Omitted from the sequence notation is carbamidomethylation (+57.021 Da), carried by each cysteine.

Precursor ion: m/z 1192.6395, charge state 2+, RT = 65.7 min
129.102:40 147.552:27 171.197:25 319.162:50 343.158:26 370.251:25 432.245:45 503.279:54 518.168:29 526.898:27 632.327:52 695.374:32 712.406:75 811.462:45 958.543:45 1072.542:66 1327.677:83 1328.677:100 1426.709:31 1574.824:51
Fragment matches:
129.102  y1-18
319.162  y3
432.245  y4
503.279  y5
632.327  y6
695.374  b7-17
712.406  b7
811.462  b8
958.543  b9
1072.542  y10
1327.677  y13
1328.677  y13 isotope
Assignment: KVENAGIVFVGPTPETIEALGDK (fairly confident)
Mods: none
Mass error: +0.4 ppm
Explained intensity: 74%
Observed mass: 2383.264 Da
Residues the ladder does not order: K1-I7, G11-T13, P14-I17, G21-K23

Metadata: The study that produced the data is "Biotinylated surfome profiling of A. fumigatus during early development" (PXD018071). The sample comes from Aspergillus fumigatus CEA10. Conditions of this sample: strain: CEA10; extract: SDS buffer extract. Protein cleavage by trypsin. The data come from Q Exactive HF.